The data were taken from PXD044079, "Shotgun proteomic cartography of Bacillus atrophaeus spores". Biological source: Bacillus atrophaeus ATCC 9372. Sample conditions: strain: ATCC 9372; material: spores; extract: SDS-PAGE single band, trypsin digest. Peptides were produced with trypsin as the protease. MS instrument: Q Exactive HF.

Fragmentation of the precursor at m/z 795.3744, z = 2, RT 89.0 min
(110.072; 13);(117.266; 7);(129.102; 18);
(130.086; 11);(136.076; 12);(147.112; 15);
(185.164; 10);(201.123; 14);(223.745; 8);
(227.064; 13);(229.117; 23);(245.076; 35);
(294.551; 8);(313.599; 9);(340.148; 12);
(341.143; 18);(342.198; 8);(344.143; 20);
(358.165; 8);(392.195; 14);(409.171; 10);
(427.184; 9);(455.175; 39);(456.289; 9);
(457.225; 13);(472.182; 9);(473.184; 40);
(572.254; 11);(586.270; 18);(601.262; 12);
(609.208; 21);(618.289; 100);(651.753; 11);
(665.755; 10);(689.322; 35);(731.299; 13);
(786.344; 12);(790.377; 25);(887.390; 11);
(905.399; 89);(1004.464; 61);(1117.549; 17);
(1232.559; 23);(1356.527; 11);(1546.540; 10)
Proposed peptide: EDLDLVDTAPENMK
Conf.: 0.99
Next best: none close
Calculated mass: 1588.7291 Da
Precursor mass error: +3.3 ppm
Cleavages seen: 10 of 13
Protein: Aspartate--tRNA(Asp/Asn) ligase (aspS, A0ABM5LZS3)
Residues: 460-473
Organism: Bacillus atrophaeus
Observed mass: 1588.734 Da
Annotated peaks:
(110.072; 13) [none];(117.266; 7) [none];(129.102; 18) [y1-H2O];
(130.086; 11) [y1-NH3];(136.076; 12) [none];(147.112; 15) [y1];
(185.164; 10) [none];(201.123; 14) [DL-CO internal];(223.745; 8) [none];
(227.064; 13) [b2-H2O];(229.117; 23) [DL internal];(245.076; 35) [b2];
(294.551; 8) [none];(313.599; 9) [none];(340.148; 12) [b3-H2O];
(341.143; 18) [PEN internal];(342.198; 8) [LDL internal];(344.143; 20) [DLD internal];
(358.165; 8) [b3];(392.195; 14) [y3];(409.171; 10) [none];
(427.184; 9) [none];(455.175; 39) [b4-H2O];(456.289; 9) [none];
(457.225; 13) [DLDL internal];(472.182; 9) [PENM internal];(473.184; 40) [b4];
(572.254; 11) [none];(586.270; 18) [b5];(601.262; 12) [y5-NH3];
(609.208; 21) [none];(618.289; 100) [y5];(651.753; 11) [none];
(665.755; 10) [none];(689.322; 35) [y6];(731.299; 13) [none];
(786.344; 12) [none];(790.377; 25) [y7];(887.390; 11) [y8-H2O];
(905.399; 89) [y8];(1004.464; 61) [y9];(1117.549; 17) [y10];
(1232.559; 23) [y11];(1356.527; 11) [none];(1546.540; 10) [none]